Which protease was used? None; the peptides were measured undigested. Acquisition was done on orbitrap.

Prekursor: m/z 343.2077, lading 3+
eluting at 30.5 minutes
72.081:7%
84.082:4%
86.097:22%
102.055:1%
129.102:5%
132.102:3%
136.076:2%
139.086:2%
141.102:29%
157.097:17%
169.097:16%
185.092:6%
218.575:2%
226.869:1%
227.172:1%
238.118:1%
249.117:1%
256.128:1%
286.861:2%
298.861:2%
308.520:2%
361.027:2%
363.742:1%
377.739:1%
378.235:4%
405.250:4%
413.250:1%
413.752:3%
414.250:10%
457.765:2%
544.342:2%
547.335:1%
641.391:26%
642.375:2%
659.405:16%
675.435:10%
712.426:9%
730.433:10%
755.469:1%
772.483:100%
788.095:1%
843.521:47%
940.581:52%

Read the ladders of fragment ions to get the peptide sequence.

Precursor m/z 343.2077, charge 3+, neutral mass 1026.601 Da.

y ions, from the C-terminus, starting at water plus a proton (19.018):
y1 132.102: +113.084 = L/I
y(n) 547.335: +415.233 = unidentified residues
y(n) 675.435: +128.100 = K
y(n) 772.483: +97.048 = P
y(n) 843.521: +71.038 = A
y(n) 940.581: +97.060 = P
Final y -> MH+: 87.03 = S

b series (read from the N-terminus; start 1.007, a proton):
b2 185.092: +184.085 = tentatively P + S, order unknown
b3 256.128: +71.036 = A

Result: SPAPK<415.233>L, incomplete where a mass is shown. Leu and Ile weigh the same, so both are written L.

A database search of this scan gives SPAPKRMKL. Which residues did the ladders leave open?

The gap of 415.233 is RMK, calculated 415.237.
Its calculated mass is 1026.601 Da, and the precursor gives 1026.601.

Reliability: secure
Interpreted peaks:
ion	m/z
imm K-NH3	84.082
imm L/I	86.097
y1	132.102
internal PA-CO	141.102
a2	157.097
internal PA	169.097
b2	185.092
b3-H2O	238.118
b3	256.128
y6-NH3²⁺	378.235
y7-NH3²⁺	413.752
internal KRMK	544.342
y4	547.335
internal PKRMK	641.391
y5	675.435
y6-NH3	755.469
y6	772.483
y7	843.521
y8	940.581